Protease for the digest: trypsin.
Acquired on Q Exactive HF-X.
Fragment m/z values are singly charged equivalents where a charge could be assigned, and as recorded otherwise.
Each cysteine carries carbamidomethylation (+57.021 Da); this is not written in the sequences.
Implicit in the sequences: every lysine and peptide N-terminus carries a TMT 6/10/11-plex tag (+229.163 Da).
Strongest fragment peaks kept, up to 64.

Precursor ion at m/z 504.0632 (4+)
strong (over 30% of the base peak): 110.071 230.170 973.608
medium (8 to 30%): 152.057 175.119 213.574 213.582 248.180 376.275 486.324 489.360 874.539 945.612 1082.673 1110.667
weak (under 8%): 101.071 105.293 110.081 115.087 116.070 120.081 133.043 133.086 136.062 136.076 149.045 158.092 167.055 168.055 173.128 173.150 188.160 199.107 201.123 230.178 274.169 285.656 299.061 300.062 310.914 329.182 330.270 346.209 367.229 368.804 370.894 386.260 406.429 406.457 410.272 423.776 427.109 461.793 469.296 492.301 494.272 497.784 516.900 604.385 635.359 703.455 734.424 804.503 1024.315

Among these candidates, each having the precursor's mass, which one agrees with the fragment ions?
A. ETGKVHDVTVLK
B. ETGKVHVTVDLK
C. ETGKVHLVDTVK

B (ETGKVHVTVDLK).

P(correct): 99%
Matched peaks: 110.071 Imm-H; 173.128 internal-VT-CO; 201.123 internal-VT; 230.170 tag ion; 370.894 b6+++; 376.275 y1; 489.360 y2; 604.385 y3; 703.455 y4; 804.503 y5; 874.539 b4; 945.612 a5; 973.608 b5; 1082.673 a6; 1110.667 b6